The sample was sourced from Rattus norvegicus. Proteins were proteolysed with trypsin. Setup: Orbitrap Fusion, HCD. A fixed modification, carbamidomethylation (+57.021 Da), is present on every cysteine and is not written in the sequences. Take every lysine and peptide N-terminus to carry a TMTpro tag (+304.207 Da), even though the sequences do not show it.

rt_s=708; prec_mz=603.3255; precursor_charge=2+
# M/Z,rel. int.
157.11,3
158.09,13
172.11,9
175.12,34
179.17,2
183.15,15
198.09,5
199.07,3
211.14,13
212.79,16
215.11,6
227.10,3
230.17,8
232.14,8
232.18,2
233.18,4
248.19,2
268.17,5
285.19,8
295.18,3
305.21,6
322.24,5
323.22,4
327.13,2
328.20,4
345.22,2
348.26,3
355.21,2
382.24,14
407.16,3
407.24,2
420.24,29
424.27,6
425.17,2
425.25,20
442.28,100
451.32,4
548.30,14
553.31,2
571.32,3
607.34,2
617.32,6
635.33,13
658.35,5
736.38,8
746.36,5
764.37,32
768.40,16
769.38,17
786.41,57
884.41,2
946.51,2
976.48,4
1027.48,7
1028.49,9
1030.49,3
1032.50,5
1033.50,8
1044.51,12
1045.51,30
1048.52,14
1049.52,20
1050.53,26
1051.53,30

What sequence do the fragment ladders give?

The precursor's neutral mass is 1204.636 Da, given m/z 603.3255 and charge 2+.

From a start of water plus a proton (19.018), the y ions read from the C-terminal end:
y1 175.12: +156.10 = R
y2 232.14: +57.02 = G
y3 345.22: +113.08 = L/I
y4 442.28: +97.06 = P
y5 571.32: +129.04 = E
y6 658.35: +87.03 = S
y7 786.41: +128.06 = Q
Intact peptide (MH+) less the final y ion: 419.23 = D with the terminal +304.21

Reading from the N-terminal end, the b series starts at a proton (1.007):
b1 420.24: +419.23 = D with the terminal +304.21
b2 548.30: +128.06 = Q
b3 635.33: +87.03 = S
b4 764.37: +129.04 = E

The matching sequence is DQSEPLGR, which has a calculated mass of 1204.637 Da. The masses do not tell L from I, so that choice is not read from the ladders.

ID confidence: 0.99
Peaks accounted for: 157.11 is y1-H2O; 158.09 is y1-NH3; 175.12 is y1; 183.15 is internal PL-CO; 211.14 is internal PL; 215.11 is y2-NH3; 227.10 is internal EP; 232.14 is y2; 268.17 is internal PLG; 305.21 is whole tag; 328.20 is y3-NH3; 345.22 is y3; 420.24 is b1; 424.27 is y4-H2O; 425.25 is y4-NH3; 442.28 is y4; 548.30 is b2; 553.31 is y5-H2O; 571.32 is y5; 607.34 is a3; 617.32 is b3-H2O; 635.33 is b3; 658.35 is y6; 736.38 is a4; 746.36 is b4-H2O; 764.37 is b4; 768.40 is y7-H2O; 769.38 is y7-NH3; 786.41 is y7